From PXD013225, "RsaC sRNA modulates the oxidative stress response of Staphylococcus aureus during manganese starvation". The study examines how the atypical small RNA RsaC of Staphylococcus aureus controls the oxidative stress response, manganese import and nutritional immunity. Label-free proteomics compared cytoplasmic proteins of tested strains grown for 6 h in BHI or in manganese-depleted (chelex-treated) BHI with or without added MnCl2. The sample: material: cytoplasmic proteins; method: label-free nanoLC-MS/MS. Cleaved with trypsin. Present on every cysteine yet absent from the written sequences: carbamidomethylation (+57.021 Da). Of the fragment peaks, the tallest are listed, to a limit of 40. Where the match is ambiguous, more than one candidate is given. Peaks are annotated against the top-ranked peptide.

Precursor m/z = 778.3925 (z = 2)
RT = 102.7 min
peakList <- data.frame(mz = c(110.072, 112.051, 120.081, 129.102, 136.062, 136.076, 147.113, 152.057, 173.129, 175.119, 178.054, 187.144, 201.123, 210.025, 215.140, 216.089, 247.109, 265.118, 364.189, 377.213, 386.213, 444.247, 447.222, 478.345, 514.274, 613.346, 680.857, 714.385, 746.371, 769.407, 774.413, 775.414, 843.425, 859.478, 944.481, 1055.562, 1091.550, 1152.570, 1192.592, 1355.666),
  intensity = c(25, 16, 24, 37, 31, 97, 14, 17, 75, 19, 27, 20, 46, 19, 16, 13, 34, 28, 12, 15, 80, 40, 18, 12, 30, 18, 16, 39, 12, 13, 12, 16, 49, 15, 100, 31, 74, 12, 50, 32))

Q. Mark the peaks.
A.
120.08 → imm F
136.08 → imm Y
173.13 → a2+
175.12 → y1+
201.12 → b2+
247.11 → internal YT-H2O
265.12 → internal YT
364.19 → b3+
386.21 → y3+
447.22 → b4-H2O+
514.27 → y4+
613.35 → y5+
714.39 → y6+
843.43 → y7+
944.48 → y8+
1091.55 → y9+
1152.57 → b10-H2O+
1192.59 → y10+
1355.67 → y11+

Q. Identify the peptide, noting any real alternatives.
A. SIYTFTETVQPNR
Reliability: 99%
Competing matches: n/a

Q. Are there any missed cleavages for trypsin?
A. None were missed.

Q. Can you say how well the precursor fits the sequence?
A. Expected m/z 778.3912; deviation +1.7 ppm.

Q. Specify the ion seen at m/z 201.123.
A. m/z 201.123 is labelled b2+, which refers to the first 2 residues (SI), charge 1+.